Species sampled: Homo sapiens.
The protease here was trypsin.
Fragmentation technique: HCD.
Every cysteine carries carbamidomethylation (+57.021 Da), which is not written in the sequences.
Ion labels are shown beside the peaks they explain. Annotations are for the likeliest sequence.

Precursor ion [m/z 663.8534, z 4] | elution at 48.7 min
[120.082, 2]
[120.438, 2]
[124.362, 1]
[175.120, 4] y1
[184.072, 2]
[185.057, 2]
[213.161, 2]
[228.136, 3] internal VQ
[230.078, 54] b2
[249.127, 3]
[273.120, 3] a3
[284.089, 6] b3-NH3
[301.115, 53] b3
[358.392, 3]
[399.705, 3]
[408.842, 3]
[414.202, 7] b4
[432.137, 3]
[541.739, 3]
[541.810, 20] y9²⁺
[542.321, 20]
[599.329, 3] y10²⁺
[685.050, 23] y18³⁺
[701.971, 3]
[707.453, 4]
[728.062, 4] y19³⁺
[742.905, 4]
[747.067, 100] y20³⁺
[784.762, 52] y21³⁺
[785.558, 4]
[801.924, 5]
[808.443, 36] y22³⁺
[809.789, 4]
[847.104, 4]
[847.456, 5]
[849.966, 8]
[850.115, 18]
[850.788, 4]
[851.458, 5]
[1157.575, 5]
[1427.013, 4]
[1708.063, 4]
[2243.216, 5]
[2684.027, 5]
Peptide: NDAIGEVRVPMSSVDLGRPVQAWR, probable
Modified residues: none
Theoretical neutral mass: 2651.3602 Da
Intensity explained: 72%
Source protein: Synaptotagmin-5 (SYT5, O00445)
Location: 204-227
Protein's organism: Homo sapiens
Neutral mass: 2651.384 Da